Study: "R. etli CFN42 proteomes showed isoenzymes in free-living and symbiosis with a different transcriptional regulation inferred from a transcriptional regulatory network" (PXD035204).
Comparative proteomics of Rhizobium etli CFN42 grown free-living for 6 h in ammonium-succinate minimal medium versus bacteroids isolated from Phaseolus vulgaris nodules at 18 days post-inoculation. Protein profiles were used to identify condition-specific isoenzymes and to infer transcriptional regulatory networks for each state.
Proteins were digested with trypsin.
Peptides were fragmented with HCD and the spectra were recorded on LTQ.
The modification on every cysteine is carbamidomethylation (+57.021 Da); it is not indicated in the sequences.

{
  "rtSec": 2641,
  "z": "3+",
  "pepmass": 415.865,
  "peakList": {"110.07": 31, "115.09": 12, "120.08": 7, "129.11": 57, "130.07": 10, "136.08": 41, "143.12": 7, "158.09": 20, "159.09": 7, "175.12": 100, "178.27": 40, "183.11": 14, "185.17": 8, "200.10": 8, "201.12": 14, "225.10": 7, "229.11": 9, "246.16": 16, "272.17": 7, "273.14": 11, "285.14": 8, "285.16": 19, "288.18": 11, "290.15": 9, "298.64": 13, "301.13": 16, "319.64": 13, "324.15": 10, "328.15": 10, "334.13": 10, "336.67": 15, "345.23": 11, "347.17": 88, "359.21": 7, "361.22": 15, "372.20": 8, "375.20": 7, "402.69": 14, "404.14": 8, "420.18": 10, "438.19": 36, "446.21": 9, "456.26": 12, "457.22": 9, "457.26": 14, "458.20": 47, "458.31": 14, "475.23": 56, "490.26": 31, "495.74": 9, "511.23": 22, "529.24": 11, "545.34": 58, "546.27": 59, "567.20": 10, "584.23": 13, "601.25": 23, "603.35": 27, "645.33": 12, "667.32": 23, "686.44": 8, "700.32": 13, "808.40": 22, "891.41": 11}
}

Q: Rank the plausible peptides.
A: NWHYVAQGDR (0.99)

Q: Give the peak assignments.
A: y1 = 175.12 | y2 = 290.15 | y3 = 347.17 | y4 = 475.23 | y5 = 546.27 | y6 = 645.33 | y7 = 808.40 | b2 = 301.13 | b3 = 438.19 | b4 = 601.25 | b5 = 700.32 | y1-NH3 = 158.09 | y4-H2O = 457.22 | y4-NH3 = 458.20 | y4-H2O++ = 229.11 | y5-NH3 = 529.24 | b3-H2O = 420.18 | b4-NH3 = 584.23 | a2 = 273.14 | internal AQ = 200.10 | internal WH = 324.15 | immonium H = 110.07 | immonium Y = 136.08 | immonium W = 159.09

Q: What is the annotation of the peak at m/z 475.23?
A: The peak at m/z 475.23 is assigned to y4, which represents the last 4 residues (QGDR), charge 1+.

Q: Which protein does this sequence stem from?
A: Transport secretion system IV, VirB9 protein (virB9a, Q2K2D9), residues 186 to 195.

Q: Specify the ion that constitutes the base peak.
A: m/z 175.12 is identified as y1, representing the last residue (R), charge 1+.